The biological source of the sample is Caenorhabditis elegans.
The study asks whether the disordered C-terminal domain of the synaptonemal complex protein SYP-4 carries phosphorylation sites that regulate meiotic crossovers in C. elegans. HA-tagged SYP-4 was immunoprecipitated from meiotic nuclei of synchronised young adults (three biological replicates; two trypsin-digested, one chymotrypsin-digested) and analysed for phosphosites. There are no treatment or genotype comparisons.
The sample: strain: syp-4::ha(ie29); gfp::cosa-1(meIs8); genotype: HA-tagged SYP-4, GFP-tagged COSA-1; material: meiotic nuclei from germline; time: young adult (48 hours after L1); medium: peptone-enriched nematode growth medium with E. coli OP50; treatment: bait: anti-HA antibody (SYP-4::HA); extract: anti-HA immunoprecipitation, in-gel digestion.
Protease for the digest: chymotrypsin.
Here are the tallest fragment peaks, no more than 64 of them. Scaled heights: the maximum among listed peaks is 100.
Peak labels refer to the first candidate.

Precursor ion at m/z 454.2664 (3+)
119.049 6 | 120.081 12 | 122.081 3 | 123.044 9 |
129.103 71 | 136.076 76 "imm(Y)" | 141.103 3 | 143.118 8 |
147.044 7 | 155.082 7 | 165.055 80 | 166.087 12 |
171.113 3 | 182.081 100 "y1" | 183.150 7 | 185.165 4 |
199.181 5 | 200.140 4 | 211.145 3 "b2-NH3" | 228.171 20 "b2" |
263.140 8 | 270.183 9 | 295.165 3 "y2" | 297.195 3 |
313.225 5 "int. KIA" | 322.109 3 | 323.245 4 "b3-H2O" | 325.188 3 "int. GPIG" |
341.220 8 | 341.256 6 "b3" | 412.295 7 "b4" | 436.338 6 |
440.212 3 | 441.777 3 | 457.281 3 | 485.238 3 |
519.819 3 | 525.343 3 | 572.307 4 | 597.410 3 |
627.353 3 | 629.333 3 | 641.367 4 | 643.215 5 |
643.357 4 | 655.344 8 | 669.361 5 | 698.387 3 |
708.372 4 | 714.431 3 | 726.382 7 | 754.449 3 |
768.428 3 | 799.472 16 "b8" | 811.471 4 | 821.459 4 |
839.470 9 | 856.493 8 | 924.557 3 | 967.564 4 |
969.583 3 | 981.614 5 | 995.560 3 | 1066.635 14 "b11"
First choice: VKIAKSDGPIGLY, 0.99
Modifications: none
Chemical formula: C63H105N15O18
Error: +0.9 ppm
Share of listed intensity explained: 39%
Cleavages seen: 6 of 12
Neutral mass: 1359.777 Da
Stretches of unproven order: V1-K2, K5-G8, P9-G11